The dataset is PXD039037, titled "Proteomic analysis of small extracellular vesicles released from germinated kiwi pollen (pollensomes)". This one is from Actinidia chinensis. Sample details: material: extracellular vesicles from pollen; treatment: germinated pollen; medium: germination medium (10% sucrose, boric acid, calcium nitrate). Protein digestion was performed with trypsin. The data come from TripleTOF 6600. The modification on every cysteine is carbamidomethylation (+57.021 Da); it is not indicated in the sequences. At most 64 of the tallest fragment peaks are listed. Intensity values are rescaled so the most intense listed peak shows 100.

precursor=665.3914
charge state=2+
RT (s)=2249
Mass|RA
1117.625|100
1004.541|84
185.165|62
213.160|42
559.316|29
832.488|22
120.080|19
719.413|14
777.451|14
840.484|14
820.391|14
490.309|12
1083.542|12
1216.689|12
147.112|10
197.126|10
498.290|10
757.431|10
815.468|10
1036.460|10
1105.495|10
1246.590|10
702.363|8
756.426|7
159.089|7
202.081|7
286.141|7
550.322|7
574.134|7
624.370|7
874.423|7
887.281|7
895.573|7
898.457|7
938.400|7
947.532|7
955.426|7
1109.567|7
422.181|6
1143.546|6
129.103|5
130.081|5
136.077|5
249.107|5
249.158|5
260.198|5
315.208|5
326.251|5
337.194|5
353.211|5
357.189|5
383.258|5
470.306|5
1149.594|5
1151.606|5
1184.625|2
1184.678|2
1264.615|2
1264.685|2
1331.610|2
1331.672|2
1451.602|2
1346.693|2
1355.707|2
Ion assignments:
- 120.080: imm F
- 129.103: y1-H2O+
- 147.112: y1+
- 185.165: a2+
- 213.160: b2+
- 286.141: LGD internal
- 383.258: b4+
- 490.309: y4+
- 498.290: b5+
- 559.316: y10++
- 719.413: y6+
- 815.468: y7-NH3+
- 832.488: y7+
- 840.484: b8+
- 947.532: y8+
- 1004.541: y9+
- 1117.625: y10+
- 1216.689: y11+
Top hit: IVLGDLQTPFVK, very high
Mods: none
Monoisotopic mass: 1328.7704 Da
Error: -1.6 ppm
Bonds covered: 8 of 11
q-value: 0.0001
Precursor neutral mass: 1328.768 Da